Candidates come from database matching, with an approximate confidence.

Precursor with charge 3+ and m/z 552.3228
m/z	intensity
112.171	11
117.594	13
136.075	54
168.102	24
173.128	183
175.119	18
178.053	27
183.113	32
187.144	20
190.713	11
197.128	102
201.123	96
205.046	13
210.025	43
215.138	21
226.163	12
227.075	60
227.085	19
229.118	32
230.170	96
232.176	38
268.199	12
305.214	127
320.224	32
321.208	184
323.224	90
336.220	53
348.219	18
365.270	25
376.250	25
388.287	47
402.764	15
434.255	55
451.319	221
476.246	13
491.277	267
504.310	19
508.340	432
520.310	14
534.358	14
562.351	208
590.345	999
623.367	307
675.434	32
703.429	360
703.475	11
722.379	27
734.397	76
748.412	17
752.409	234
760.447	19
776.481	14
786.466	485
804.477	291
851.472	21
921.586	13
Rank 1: [+304.2071]-EGVITVEDGK[+304.2071], firm
Elemental formula: C60[13C]14H125N13[15N]4O24; Mass error: +1.9 ppm; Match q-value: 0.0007; Observed mass: 1653.947 Da; Order not shown by the fragments: none
Fragment assignments: 173.128 is TV-CO internal; 183.113 is TV-H2O internal; 187.144 is IT-CO internal; 197.128 is IT-H2O internal; 201.123 is TV internal; 215.138 is IT internal; 226.163 is y_1²⁺; 229.118 is VE internal; 305.214 is tag ion; 434.255 is b_1; 451.319 is y_1; 491.277 is b_2; 508.340 is y_2; 562.351 is a_3; 590.345 is b_3; 623.367 is y_3; 675.434 is a_4; 703.429 is b_4; 734.397 is y_4-H2O; 752.409 is y_4; 776.481 is a_5; 786.466 is b_5-H2O; 804.477 is b_5; 851.472 is y_5

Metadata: Cleavage enzyme: trypsin. Mass spectrometer used: Orbitrap Exploris 480. Fragments with a clear isotope pattern were recalculated as singly charged ions.